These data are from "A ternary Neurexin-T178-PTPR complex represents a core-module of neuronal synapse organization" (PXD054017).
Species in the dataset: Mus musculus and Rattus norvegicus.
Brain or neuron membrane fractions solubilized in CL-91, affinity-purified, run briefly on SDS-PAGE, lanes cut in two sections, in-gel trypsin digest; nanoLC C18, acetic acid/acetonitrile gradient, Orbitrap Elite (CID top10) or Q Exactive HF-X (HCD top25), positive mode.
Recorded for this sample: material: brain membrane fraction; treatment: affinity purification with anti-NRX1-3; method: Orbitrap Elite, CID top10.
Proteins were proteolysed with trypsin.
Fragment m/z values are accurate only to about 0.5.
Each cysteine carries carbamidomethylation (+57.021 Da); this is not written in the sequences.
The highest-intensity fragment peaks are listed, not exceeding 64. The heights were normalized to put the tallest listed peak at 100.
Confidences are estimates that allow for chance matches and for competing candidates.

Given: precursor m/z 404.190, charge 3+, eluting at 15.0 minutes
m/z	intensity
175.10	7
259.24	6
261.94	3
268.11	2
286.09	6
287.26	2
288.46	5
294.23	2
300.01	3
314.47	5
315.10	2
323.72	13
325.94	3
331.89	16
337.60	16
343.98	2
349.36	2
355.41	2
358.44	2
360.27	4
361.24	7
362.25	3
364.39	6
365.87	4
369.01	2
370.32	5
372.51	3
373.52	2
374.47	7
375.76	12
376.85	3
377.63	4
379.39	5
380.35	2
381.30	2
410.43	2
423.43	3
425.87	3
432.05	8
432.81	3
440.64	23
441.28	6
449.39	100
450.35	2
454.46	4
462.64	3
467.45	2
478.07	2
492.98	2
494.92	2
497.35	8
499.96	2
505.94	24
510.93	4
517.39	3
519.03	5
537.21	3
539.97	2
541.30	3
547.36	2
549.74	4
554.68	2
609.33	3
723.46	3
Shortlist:
1. [+27.9949]-GDINHERGER (fairly high, 90%)
Formula: C47H75N19O19; Calculated monoisotopic mass: 1209.5487 Da; Bond coverage: 6 of 9; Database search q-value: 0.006; Source protein: Sodium/potassium-transporting ATPase subunit beta-1 (Atp1b1, P14094); Measured neutral mass: 1209.548 Da; Stretches of unproven order: G1-D2, N4-H5, G8-E9
Peak labels:
175.10: y1
323.72: y5++
331.89: y8-H2O+++ or y8-NH3+++
337.60: y8+++
361.24: y3
440.64: y7-H2O++ or y7-NH3++
449.39: y7++
505.94: y8++
517.39: y4